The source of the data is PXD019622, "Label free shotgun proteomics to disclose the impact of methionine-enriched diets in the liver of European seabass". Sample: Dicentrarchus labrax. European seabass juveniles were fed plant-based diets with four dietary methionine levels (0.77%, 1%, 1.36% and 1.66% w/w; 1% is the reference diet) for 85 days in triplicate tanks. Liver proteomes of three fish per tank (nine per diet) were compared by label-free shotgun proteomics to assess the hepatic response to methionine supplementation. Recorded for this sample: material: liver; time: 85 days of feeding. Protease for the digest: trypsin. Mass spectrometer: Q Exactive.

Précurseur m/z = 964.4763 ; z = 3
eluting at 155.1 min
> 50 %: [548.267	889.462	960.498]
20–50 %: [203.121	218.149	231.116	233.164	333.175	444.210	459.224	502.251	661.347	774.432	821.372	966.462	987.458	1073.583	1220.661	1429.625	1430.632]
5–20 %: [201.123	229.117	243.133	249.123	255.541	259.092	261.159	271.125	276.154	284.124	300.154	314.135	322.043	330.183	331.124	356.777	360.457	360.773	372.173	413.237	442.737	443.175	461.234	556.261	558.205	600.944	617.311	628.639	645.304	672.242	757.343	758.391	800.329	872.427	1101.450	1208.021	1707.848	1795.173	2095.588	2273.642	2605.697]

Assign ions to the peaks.
y(2) 218.149
y(3) 333.175
y(4) 461.234
y(5) 548.267
y(6) 661.347
y(7) 774.432
y(8) 889.462
y(9) 960.498
y(10) 1073.583
b(2) 231.116
b(3) 330.183
b(4) 459.224
b(5) 645.304
b(6) 758.391
b(7) 872.427
b(8) 987.458
b(12) 1429.625
y(2)-17 201.123
y(4)-17 444.210
a(2) 203.121
a(5) 617.311
internal VE 229.117
internal FI-28 233.164
internal EL 243.133
internal EE 259.092
internal FI 261.159
internal IAD 300.154
internal PSE 314.135
internal SQD 331.124
internal EEL 372.173
internal IADI 413.237
internal PSEE 443.175
internal PSEEL 556.261
b(12) M+1 1430.632

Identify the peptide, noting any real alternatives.
MVVEWLNDPSEELEFIADILSQDAK
How sure: 0.99
Alternative assignments: none found

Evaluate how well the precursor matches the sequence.
That is an error of +4.3 ppm, since the calculated m/z is 964.4722.

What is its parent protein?
Protein farnesyltransferase/geranylgeranyltransferase type-1 subunit alpha (fnta, A0A8C4GJV0), residues 150 to 174.

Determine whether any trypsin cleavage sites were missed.
None were missed.

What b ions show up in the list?
b2, b3, b4, b5, b6, b7, b8 and b12.